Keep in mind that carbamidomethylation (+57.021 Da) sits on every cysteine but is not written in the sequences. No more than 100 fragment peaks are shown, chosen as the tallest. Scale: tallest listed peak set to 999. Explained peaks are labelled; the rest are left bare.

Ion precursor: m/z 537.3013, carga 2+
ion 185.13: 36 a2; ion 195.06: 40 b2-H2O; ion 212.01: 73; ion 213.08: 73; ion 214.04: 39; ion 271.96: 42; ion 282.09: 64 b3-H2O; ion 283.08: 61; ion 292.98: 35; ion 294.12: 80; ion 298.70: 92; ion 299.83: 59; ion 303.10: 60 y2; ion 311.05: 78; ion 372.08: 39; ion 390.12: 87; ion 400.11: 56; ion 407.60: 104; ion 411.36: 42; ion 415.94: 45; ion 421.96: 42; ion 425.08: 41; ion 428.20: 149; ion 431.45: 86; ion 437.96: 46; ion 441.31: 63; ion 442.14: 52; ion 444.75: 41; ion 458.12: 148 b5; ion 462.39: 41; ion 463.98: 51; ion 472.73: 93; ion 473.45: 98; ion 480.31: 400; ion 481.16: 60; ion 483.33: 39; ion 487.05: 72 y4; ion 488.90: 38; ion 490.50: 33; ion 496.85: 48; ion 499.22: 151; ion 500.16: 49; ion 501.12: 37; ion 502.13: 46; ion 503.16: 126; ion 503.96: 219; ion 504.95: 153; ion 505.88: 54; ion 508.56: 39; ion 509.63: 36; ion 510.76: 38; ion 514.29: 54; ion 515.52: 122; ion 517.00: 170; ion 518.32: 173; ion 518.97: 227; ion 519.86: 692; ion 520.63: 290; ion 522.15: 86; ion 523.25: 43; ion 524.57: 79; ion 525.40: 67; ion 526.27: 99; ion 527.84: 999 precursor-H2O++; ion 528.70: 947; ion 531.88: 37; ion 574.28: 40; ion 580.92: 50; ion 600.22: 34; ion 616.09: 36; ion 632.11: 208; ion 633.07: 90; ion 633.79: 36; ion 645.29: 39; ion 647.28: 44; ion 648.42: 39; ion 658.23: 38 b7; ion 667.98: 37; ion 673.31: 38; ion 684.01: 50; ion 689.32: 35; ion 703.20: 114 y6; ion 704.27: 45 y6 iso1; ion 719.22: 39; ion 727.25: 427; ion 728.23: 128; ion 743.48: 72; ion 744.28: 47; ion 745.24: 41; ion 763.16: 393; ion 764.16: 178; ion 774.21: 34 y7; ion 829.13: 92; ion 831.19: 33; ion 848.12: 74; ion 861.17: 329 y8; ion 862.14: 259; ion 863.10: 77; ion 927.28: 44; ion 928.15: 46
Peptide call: LVSASEALQR - 98%
Modifications: none | Mass error: +0.3 ppm | Bonds covered: 7 of 9 | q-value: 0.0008 | Source protein: Uncharacterized protein (KP509_24G066300, A0A8T2RW13) | Taxon: Ceratopteris richardii | Observed mass: 1072.588 Da | Order not shown by the fragments: L1-V2, Q9-R10

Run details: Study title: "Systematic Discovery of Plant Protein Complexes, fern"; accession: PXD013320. The sample was prepared from Ceratopteris richardii. The sample: run type: fraction series; material: frond extract; extract: native extract, size exclusion chromatography. Protein digestion was performed with trypsin. The mass spectrometer used for acquisition was Orbitrap Fusion. Fragment masses are of low resolution, good to about 0.5 m/z.